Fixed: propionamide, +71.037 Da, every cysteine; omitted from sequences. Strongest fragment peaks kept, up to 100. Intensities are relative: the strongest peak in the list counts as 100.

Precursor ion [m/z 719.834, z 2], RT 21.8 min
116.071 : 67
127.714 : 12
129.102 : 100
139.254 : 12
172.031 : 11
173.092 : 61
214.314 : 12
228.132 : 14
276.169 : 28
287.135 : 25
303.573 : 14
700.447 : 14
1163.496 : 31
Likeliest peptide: FKPSASTSQAM[Oxidation]GGGP
Est. probability: 80%
Next best: none
Neutral mass: 1437.653 Da
Fragment matches: {"116.07": "y1", "173.09": "y2", "287.14": "y4", "1163.50": "y13", "276.17": "b2"}

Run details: Sample source (organism): Bos taurus. Proteins were subjected to digestion with trypsin. The mass spectrometer was Q Exactive HF.